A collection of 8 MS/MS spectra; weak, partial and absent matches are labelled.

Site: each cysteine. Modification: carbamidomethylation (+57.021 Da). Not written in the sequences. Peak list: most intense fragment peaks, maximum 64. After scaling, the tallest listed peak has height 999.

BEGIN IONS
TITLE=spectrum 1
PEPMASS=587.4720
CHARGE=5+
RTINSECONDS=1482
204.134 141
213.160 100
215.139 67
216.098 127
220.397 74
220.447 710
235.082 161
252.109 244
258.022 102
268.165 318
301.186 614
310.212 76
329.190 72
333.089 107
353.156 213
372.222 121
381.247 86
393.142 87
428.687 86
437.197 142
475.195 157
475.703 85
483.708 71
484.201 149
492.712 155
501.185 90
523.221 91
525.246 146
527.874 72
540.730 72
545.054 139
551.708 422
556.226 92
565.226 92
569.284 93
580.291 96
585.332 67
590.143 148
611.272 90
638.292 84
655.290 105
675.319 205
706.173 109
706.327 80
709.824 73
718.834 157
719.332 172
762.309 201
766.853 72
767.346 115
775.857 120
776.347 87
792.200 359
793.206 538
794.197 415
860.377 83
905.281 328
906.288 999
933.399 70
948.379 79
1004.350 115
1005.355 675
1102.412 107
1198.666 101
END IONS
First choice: NHKEEMSQLTGQNSGDVNVEINVAPGK and a calcium ion in place of two protons (+37.947 Da), position not fixed by the fragments
Confidence: tentative, 40%
Other contenders: none of these, tentative, 60%
Measured neutral mass: 2932.324 Da
Matched peaks:
ion	m/z
y2	204.134
y3	301.186
y4	372.222
y6	585.332
y13²⁺	675.319
y14²⁺	718.834
y15²⁺	775.857
b2	252.109
b5	638.292
b7²⁺	428.687
b8²⁺	492.712
y14-H2O²⁺	709.824
y15-H2O²⁺	766.853
y15-NH3²⁺	767.346
b2-NH3	235.082
b8-H2O²⁺	483.708
b8-NH3²⁺	484.201
int. VAP	268.165
y14²⁺ iso1	719.332

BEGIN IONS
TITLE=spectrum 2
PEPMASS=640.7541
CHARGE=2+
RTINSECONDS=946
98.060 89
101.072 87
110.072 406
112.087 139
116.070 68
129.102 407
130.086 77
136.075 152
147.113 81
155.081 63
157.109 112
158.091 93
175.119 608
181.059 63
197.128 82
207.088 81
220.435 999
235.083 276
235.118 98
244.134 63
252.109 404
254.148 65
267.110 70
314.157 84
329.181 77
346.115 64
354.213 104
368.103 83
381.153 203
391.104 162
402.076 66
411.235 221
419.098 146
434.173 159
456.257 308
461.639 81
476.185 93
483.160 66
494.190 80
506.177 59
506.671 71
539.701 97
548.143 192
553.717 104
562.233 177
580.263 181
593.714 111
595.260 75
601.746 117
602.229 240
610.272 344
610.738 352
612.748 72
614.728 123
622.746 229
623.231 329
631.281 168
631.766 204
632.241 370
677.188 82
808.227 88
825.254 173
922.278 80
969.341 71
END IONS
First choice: NHEEEMNALR, carrying a calcium ion in place of two protons (+37.947 Da) at an undetermined site
Confidence: fairly confident, 90%
Measured neutral mass: 1279.494 Da
Matched peaks:
ion	m/z
y1	175.119
b2	252.109
b3	381.153
b4	548.143
b5	677.188
b6	808.227
b7	922.278
b7²⁺	461.639
y1-H2O	157.109
y1-NH3	158.091
y4-NH3	456.257
b2-NH3	235.083
precursor-NH3²⁺	632.241
imm H	110.072
imm R-NH3	112.087

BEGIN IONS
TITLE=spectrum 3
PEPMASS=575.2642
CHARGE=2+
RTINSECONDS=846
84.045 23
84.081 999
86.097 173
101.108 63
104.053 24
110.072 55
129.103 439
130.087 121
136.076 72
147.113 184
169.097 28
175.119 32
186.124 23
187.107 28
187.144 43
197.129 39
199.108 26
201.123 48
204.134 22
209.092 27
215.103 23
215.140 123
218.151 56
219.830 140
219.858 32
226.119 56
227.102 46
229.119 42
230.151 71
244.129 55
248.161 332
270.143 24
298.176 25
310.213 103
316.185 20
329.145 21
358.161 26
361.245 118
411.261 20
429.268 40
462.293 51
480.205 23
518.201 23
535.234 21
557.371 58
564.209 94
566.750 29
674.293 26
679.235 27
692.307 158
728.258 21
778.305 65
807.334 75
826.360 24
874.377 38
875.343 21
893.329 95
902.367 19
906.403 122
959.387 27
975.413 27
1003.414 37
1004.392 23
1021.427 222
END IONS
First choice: KDVDGAYMTK, carrying a sodium ion in place of a proton (+21.982 Da) at an undetermined site
Confidence: fairly confident, 90%
Measured neutral mass: 1148.514 Da
Matched peaks:
ion	m/z
y1	147.113
y2	248.161
y7	807.334
y8	906.403
y9	1021.427
b2	244.129
b4	480.205
b8	902.367
b9	1003.414
y1-H2O	129.103
y1-NH3	130.087
y2-H2O	230.151
y9-NH3	1004.392
b2-H2O	226.119
b2-NH3	227.102
a1	101.108
a8	874.377
precursor-NH3²⁺	566.750
imm K-NH3	84.081
imm M	104.053
imm Y	136.076

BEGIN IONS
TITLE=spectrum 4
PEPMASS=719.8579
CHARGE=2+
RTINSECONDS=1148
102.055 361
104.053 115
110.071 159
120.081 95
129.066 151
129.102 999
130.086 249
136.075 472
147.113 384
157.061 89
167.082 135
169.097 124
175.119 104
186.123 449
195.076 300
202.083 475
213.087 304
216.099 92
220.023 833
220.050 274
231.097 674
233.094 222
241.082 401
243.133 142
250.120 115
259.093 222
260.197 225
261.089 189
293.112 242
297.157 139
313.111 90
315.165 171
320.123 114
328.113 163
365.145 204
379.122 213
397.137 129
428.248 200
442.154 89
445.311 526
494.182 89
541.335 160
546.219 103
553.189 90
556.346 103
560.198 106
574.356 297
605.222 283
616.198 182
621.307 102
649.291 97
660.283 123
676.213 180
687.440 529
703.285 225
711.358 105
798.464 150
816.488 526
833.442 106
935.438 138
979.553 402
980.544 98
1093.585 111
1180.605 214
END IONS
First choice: EESNYELEGKIK
Confidence: confident, 99%
Measured neutral mass: 1437.701 Da
Matched peaks:
ion	m/z
y1	147.113
y2	260.197
y4	445.311
y5	574.356
y6	687.440
y7	816.488
y8	979.553
y9	1093.585
y10	1180.605
b2	259.093
y1-H2O	129.102
y1-NH3	130.086
y5-H2O	556.346
y7-H2O	798.464
b2-H2O	241.082
b3-H2O	328.113
b4-H2O	442.154
b5-H2O	605.222
a1	102.055
a2	231.097
int. GK	186.123
int. SN	202.083
int. EL	243.133
int. YE	293.112
int. EGK-H2O	297.157
int. EGK	315.165
int. SNY	365.145
int. LEGK	428.248
imm Y	136.075

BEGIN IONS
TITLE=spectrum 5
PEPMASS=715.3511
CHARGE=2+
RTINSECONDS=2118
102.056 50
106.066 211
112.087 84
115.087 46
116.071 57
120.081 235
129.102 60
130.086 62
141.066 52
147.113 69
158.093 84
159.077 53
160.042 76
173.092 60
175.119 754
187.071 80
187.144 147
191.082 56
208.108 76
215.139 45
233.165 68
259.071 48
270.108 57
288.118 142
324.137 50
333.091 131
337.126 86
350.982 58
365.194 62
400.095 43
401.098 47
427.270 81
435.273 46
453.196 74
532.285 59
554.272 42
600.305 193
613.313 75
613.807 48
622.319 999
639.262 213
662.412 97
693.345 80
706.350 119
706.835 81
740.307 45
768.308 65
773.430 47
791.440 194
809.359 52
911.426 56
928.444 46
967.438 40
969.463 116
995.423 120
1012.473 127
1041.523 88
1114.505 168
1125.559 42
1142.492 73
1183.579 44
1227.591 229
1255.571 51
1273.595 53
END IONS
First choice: unidentified
Measured neutral mass: 1428.688 Da

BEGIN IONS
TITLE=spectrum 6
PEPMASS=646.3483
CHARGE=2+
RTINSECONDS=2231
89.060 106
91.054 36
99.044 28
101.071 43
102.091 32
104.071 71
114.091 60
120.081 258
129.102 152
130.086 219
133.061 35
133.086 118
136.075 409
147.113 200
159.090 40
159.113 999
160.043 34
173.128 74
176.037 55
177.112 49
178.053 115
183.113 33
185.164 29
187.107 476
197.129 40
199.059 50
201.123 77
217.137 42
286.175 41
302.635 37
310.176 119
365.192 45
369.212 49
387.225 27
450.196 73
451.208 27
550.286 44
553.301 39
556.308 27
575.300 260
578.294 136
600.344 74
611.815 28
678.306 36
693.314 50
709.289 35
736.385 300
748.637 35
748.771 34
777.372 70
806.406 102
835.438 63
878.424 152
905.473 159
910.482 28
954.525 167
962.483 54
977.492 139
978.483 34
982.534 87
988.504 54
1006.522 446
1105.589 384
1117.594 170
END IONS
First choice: SVVTVIDVFYK, carrying a sodium ion in place of a proton (+21.982 Da) at an undetermined site
Confidence: fairly confident, 90%
Measured neutral mass: 1290.682 Da
Matched peaks:
ion	m/z
y1	147.113
y2	310.176
y4	556.308
y6	806.406
y7	905.473
y8	1006.522
y9	1105.589
y9²⁺	553.301
b2	187.107
b3	286.175
b4	387.225
b7	736.385
y1-H2O	129.102
y1-NH3	130.086
y8-H2O	988.504
b4-H2O	369.212
a2	159.113
int. VT-CO	173.128
int. VT-H2O	183.113
int. VT	201.123
imm F	120.081
imm Y	136.075

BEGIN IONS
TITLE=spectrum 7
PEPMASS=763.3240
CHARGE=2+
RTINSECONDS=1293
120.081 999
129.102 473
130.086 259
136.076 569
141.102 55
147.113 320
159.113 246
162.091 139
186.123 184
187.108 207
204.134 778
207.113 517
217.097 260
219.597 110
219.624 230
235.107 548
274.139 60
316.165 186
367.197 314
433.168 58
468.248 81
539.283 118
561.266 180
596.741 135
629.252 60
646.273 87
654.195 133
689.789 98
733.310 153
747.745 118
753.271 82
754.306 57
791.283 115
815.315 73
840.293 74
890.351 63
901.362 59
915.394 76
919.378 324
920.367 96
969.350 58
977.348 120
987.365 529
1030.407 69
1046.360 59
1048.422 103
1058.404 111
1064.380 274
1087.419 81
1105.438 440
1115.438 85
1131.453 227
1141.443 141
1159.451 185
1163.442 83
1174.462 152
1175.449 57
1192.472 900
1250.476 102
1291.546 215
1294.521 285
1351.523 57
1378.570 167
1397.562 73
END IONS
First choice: FSVSGEGEGDATYGK with a sodium ion in place of a proton (+21.982 Da) (unlocalised)
Confidence: fairly confident, 90%
Measured neutral mass: 1524.633 Da
Matched peaks:
ion	m/z
y1	147.113
y2	204.134
y3	367.197
y4	468.248
y5	539.283
y10	1048.422
y11	1105.438
y12	1192.472
y12²⁺	596.741
y13	1291.546
y13²⁺	646.273
y14	1378.570
y14²⁺	689.789
b2	235.107
b6	629.252
b8	815.315
b10	987.365
b11	1058.404
b12	1159.451
y1-H2O	129.102
y1-NH3	130.086
y2-H2O	186.123
y2-NH3	187.108
y10-H2O	1030.407
y11-H2O	1087.419
y12-H2O	1174.462
y12-NH3	1175.449
b2-H2O	217.097
b3-H2O	316.165
b10-H2O	969.350
b12-H2O	1141.443
a2	207.113
a12	1131.453
int. SVS	274.139
imm F	120.081
imm Y	136.076

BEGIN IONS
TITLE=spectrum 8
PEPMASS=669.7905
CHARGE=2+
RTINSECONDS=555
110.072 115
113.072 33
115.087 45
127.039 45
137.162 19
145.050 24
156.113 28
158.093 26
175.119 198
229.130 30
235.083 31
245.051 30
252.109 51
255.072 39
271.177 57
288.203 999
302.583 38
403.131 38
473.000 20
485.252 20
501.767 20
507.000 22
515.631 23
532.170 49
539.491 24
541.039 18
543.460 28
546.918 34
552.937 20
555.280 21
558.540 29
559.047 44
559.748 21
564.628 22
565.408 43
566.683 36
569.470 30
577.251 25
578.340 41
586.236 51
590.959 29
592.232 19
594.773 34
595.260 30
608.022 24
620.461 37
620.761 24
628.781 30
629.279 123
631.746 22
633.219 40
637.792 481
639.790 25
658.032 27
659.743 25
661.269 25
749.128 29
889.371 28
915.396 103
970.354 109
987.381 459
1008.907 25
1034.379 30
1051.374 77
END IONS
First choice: NHEEEM[Oxidation]KDLR with a sodium ion in place of a proton (+21.982 Da); the site is not settled
Confidence: fairly confident, 90%
Measured neutral mass: 1337.566 Da
Matched peaks:
ion	m/z
y1	175.119
y2	288.203
b2	252.109
b3	403.131
b4	532.170
b8	1051.374
y1-NH3	158.093
y2-NH3	271.177
b2-NH3	235.083
b8-CH4SO	987.381
precursor-CH4SO²⁺	637.792
precursor-NH3²⁺	661.269
imm H	110.072

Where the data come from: This sample is of Plasmodium falciparum 3D7 origin. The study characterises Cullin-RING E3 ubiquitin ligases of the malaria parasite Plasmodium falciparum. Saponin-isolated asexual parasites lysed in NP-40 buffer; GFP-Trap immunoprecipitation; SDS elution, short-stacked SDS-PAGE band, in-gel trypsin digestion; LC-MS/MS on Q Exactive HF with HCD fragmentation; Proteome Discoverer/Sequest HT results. Proteolytic enzyme: trypsin. Acquisition: HCD on Q Exactive HF.